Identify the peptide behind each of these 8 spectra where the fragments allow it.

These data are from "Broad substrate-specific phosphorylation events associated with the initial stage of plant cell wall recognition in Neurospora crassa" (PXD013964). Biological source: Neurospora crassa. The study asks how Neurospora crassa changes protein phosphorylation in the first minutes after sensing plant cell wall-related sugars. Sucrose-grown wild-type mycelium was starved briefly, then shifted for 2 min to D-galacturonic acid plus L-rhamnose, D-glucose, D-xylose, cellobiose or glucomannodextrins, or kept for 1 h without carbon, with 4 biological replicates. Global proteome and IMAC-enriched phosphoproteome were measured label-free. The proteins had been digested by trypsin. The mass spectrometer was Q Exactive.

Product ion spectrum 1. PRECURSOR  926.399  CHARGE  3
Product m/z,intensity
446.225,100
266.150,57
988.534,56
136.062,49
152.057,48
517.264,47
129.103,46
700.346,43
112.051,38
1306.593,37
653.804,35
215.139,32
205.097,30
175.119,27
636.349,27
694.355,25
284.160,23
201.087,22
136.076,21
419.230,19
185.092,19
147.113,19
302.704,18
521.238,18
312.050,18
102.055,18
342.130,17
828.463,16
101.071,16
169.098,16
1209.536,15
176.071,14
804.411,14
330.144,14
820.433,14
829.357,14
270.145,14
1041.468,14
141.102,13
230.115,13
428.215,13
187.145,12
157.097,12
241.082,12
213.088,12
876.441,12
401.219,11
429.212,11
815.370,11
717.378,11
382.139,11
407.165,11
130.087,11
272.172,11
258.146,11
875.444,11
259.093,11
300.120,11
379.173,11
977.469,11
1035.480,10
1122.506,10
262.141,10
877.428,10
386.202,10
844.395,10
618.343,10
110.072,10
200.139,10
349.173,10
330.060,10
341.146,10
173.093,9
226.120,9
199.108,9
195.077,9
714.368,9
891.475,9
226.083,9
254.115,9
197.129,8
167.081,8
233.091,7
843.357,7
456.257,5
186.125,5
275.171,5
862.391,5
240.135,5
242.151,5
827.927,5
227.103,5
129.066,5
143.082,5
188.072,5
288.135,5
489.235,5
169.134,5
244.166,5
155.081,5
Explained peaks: Q immonium (101.071) | E immonium (102.055) | y_1-H2O (129.103) | y_1-NH3 (130.087) | y_1 (147.113) | y_2-NH3 (258.146) | y_2 (275.171) | y_3-H2O (386.202) | y_5 (618.343) | y_7 (820.433) | y_8 (891.475) | y_9 (988.534)
Interpretation: S[Phospho]DSNLSSSGDAGAAEETQPATTTLEQK as its M+2 isotope
Assignment confidence: very weak, 30%
Other possibilities: SDSNLS[Phospho]SSGDAGAAEETQPATTTLEQK as its M+2 isotope, very weak, 10%; SDS[Phospho]NLSSSGDAGAAEETQPATTTLEQK as its M+2 isotope, very weak, 10%; SDSNLSSSGDAGAAEET[Phospho]QPATTTLEQK as its M+2 isotope, very weak, 5%

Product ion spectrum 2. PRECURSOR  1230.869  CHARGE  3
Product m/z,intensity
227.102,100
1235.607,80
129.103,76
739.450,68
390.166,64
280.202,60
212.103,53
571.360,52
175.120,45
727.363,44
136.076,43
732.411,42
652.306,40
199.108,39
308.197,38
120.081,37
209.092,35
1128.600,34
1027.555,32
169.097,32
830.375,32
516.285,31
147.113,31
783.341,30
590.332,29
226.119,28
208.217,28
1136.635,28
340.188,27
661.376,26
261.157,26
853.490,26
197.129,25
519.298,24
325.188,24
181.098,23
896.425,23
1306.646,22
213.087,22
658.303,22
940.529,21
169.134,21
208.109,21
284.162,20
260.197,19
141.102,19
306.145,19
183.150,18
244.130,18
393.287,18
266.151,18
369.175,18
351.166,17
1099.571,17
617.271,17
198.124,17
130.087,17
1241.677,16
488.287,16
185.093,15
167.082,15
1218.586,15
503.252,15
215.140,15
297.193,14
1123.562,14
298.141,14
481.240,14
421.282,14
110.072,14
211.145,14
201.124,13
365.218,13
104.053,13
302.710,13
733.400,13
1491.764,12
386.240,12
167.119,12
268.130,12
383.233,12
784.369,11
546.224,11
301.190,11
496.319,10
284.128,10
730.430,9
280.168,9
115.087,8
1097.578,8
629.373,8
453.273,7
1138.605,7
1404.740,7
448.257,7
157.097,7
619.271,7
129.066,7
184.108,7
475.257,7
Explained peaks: M immonium (104.053) | F immonium (120.081) | y_1-H2O (129.103) | y_1-NH3 (130.087) | Y immonium (136.076) | y_1 (147.113) | a_2 (201.124) | y_2-NH3 (244.130) | y_2 (261.157) | y_5^2 (298.141) | y_4 (481.240) | b_5 (619.271) | y_6 (652.306) | y_7 (783.341) | y_8 (896.425) | y_11-NH3 (1218.586) | y_11 (1235.607) | y_12 (1306.646)
Interpretation: LDM[Oxidation]KDEDRTNTFC[Carbamidomethyl]GT[Phospho]PEYLAPELLMGNGYNK as its M+2 isotope
Assignment confidence: moderate, 65%
Other possibilities: LDM[Oxidation]KDEDRTNT[Phospho]FC[Carbamidomethyl]GTPEYLAPELLMGNGYNK as its M+2 isotope, very weak, 10%; LDM[Oxidation]KDEDRTNTFC[Carbamidomethyl]GTPEY[Phospho]LAPELLMGNGYNK as its M+2 isotope, very weak, 10%

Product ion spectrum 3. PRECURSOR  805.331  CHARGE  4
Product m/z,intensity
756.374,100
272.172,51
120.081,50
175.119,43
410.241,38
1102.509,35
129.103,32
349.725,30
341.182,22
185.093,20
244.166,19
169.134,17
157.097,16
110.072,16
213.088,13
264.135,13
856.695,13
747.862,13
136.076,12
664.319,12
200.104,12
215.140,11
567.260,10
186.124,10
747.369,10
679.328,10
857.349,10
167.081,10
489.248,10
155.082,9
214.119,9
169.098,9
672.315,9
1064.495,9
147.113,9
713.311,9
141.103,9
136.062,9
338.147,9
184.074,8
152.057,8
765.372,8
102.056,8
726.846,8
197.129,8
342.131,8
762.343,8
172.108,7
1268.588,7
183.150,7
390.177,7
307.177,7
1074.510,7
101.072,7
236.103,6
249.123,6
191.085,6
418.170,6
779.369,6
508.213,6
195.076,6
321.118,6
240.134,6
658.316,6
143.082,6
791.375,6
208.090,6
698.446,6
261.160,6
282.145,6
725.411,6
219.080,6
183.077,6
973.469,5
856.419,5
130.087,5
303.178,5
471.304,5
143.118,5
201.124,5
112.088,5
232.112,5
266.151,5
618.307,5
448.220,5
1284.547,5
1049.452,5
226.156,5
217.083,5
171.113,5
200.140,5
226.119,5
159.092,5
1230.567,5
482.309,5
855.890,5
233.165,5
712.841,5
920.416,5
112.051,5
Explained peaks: a_1 (101.072) | E immonium (102.056) | H immonium (110.072) | R-NH3 immonium (112.088) | a_2 (172.108) | y_1 (175.119) | b_2-NH3 (183.077) | b_2 (200.104) | y_6^2 (349.725) | y_4 (471.304) | y_11^2 (658.316) | y_6 (698.446) | y_12^2 (726.846) | y_13^2 (791.375) | y_14^2 (855.890) | y_21^3 (856.695) | y_15^2 (920.416) | y_17^2 (1049.452) | y_21^2 (1284.547)
Interpretation: QASS[Phospho]PVPDEEEEEEEHDEEEDARPAKR as its M+1 isotope
Assignment confidence: moderate, 70%
Other possibilities: QAS[Phospho]SPVPDEEEEEEEHDEEEDARPAKR as its M+1 isotope, very weak, 20%

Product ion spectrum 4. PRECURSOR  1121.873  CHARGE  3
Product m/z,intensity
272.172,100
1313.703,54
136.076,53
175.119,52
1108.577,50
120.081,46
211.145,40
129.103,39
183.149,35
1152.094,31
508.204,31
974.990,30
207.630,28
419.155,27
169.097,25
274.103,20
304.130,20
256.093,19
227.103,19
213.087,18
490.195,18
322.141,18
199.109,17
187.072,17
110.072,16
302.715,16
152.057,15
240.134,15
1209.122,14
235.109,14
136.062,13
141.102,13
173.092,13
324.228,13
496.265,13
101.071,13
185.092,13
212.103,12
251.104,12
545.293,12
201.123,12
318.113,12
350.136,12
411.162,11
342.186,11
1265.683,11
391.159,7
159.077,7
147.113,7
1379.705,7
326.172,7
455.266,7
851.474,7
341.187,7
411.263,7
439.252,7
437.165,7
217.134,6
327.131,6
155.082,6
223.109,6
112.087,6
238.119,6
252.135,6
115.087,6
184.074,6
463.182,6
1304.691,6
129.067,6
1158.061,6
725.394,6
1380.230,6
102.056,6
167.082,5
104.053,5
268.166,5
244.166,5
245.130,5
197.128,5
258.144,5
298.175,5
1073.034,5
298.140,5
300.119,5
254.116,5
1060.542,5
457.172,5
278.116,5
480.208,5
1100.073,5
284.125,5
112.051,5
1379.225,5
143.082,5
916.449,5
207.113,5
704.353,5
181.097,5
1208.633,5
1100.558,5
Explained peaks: M immonium (104.053) | R-NH3 immonium (112.087) | Y immonium (136.076) | a_2 (159.077) | y_1 (175.119) | b_2 (187.072) | b_3-H2O (256.093) | int. PGL (268.166) | y_2 (272.172) | b_3 (274.103) | int. LSP (298.175) | int. ASY-H2O (304.130) | int. ASY (322.141) | int. PLL (324.228) | int. MPL (342.186) | int. PLLS (411.263) | b_4-H2O (419.155) | b_4 (437.165) | int. MPLL (455.266) | a_5 (480.208) | b_5-H2O (490.195) | b_5 (508.204) | y_7-H3PO4 (725.394) | y_19-H3PO4^2 (974.990) | y_22-H3PO4^2 (1108.577) | y_23-H3PO4^2 (1152.094) | y_24-H3PO4^2 (1208.633) | y_26-H3PO4^2 (1313.703) | y_27-H3PO4^2 (1379.225)
Interpretation: DASYAMPLLSPGLPSSPRPMPMGVSSPSLS[Phospho]PR as its M+1 isotope
Assignment confidence: weak, 55%
Other possibilities: DASYAMPLLSPGLPSSPRPMPMGVSS[Phospho]PSLSPR as its M+1 isotope, very weak, 25%; DASYAMPLLSPGLPSSPRPMPMGVSSPS[Phospho]LSPR as its M+1 isotope, very weak, 5%

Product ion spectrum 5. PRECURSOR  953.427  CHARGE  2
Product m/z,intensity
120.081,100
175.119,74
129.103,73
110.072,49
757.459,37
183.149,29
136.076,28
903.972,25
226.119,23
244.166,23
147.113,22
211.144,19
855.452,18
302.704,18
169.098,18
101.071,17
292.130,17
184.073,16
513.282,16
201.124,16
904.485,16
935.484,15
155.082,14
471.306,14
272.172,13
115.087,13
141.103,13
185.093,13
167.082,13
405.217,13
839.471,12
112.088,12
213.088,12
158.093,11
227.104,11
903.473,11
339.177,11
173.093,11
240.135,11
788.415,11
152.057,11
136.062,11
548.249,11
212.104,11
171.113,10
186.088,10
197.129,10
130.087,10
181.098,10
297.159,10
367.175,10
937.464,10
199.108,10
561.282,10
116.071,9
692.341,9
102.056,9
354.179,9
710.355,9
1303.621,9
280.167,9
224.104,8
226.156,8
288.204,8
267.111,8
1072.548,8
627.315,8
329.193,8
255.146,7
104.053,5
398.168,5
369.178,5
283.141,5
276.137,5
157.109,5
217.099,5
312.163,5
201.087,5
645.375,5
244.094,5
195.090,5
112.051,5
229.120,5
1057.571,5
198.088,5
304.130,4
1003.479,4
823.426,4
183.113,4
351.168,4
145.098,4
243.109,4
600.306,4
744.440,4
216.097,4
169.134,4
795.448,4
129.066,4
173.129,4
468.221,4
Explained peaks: M immonium (104.053) | H immonium (110.072) | R-NH3 immonium (112.088) | F immonium (120.081) | y_1-H2O (157.109) | y_1-NH3 (158.093) | y_1 (175.119) | y_2-NH3 (255.146) | y_2 (272.172) | b_3-H3PO4 (304.130) | y_3-NH3 (312.163) | y_3 (329.193) | y_5 (561.282) | y_7 (788.415) | y_8 (935.484) | y_12 (1303.621)
Interpretation: S[Phospho]SFSLSGSHFNITMGPR as its M+1 isotope
Assignment confidence: moderate, 65%
Other possibilities: SSFS[Phospho]LSGSHFNITMGPR as its M+1 isotope, very weak, 15%; SS[Phospho]FSLSGSHFNITMGPR as its M+1 isotope, very weak, 10%

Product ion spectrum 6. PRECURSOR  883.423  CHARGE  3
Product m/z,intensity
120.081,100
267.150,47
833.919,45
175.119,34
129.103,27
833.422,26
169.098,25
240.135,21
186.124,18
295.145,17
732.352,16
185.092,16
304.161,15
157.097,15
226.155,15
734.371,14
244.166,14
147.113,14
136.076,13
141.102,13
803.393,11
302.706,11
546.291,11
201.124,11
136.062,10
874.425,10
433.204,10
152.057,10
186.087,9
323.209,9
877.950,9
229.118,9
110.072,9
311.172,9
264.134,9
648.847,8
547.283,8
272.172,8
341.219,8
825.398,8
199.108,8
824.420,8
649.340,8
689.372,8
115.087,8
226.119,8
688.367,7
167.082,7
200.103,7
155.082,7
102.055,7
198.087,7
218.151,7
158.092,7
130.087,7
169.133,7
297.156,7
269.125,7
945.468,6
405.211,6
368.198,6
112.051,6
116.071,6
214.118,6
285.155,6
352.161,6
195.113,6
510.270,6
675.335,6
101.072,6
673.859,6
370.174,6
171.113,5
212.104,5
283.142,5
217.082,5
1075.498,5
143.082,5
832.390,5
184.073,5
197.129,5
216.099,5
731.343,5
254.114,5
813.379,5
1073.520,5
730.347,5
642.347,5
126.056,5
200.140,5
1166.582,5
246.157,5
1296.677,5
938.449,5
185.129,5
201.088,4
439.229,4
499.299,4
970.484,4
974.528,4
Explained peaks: E immonium (102.055) | y_1-H2O (129.103) | y_1-NH3 (130.087) | y_1 (147.113) | y_2-H2O (200.140) | a_2 (201.124) | y_2 (218.151) | b_2 (229.118) | y_5 (547.283) | b_6 (642.347) | y_7 (675.335) | y_8 (732.352) | y_9 (803.393) | b_9-H3PO4 (825.398) | y_10 (874.425) | y_11 (945.468) | y_13 (1073.520) | b_14-H3PO4 (1166.582)
Interpretation: DLLSNVGS[Phospho]GGAAAAPAAAGAAAAGGAAEEAK as its M+1 isotope
Assignment confidence: moderate, 75%
Other possibilities: DLLS[Phospho]NVGSGGAAAAPAAAGAAAAGGAAEEAK as its M+1 isotope, very weak, 15%

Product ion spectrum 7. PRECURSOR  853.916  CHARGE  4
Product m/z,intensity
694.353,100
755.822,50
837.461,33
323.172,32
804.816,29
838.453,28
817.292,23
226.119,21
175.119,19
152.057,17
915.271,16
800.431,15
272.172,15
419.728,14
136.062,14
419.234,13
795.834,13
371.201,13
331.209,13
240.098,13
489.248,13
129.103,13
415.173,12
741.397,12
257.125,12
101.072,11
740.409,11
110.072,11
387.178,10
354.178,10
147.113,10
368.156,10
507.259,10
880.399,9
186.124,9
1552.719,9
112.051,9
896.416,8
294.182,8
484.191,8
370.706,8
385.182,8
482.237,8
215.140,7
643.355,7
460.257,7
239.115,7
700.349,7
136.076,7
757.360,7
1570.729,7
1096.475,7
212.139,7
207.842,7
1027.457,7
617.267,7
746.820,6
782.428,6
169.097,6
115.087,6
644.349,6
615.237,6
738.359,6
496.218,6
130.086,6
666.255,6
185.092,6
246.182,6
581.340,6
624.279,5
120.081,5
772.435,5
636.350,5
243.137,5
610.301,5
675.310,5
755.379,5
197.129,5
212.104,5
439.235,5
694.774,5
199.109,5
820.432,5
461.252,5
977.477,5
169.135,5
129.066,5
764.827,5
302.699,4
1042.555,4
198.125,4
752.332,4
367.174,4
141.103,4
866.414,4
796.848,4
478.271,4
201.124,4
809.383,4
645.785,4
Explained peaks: Q immonium (101.072) | y_1 (175.119) | a_2 (215.140) | b_2 (243.137) | y_3 (331.209) | y_7^2 (370.706) | y_8^2 (419.234) | y_9-NH3^2 (461.252) | y_6 (643.355) | b_6-H2O (644.349) | y_7 (740.409) | y_8-NH3 (820.432) | y_8 (837.461)
Interpretation: ELPPQPS[Phospho]PPVPQQQQQQQQQTTPPPTNGVR as its M+2 isotope
Assignment confidence: very weak, 15%
Other possibilities: ELPPQPS[Phospho]PPVPQQQQQQQQQTTPPPTN[Deamidated]GVR as its M+1 isotope, very weak, 10%; ELPPQPS[Phospho]PPVPQQQQQQQQQ[Deamidated]TTPPPTNGVR as its M+1 isotope, very weak, 5%; ELPPQPS[Phospho]PPVPQQQQQQQQ[Deamidated]QTTPPPTNGVR as its M+1 isotope, very weak, 5%

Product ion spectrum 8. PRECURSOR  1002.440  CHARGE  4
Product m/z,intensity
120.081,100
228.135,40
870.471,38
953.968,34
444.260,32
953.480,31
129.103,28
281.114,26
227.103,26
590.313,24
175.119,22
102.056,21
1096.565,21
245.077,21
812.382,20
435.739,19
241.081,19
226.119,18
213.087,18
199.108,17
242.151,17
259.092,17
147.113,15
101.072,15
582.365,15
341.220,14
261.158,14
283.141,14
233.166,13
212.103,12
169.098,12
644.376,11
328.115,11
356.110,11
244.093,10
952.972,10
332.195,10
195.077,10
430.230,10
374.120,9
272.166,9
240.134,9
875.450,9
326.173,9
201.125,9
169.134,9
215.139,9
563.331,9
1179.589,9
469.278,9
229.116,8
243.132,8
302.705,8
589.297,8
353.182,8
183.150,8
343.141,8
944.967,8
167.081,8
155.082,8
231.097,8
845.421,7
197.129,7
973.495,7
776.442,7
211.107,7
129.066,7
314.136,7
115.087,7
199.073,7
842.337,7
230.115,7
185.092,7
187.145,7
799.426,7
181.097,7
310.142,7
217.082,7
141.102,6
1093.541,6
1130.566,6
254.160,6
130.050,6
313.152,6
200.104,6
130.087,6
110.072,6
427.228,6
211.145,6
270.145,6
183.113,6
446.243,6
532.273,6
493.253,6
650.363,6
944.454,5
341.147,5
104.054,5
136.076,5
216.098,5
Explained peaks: Q immonium (101.072) | E immonium (102.056) | y_1 (175.119) | b_2-NH3 (211.107) | int. SAA-H2O (212.103) | b_2 (228.135) | int. SAA (230.115) | int. PTA (270.145) | int. PES (314.136) | b_3 (341.220) | int. EED-H2O (356.110) | int. EED (374.120) | y_4-NH3 (427.228) | y_8^2 (435.739) | y_4 (444.260) | b_4 (469.278) | b_5 (582.365) | y_11-H3PO4^2 (590.313) | y_6 (644.376) | y_8 (870.471) | y_10 (1096.565)
Interpretation: VQIQLPELEEEDEEEEDEEDSAAAT[Phospho]PEPESLPTAR as its M+2 isotope
Assignment confidence: moderate, 75%
Other possibilities: VQIQLPELEEEDEEEEDEEDS[Phospho]AAATPEPESLPTAR as its M+2 isotope, very weak, 15%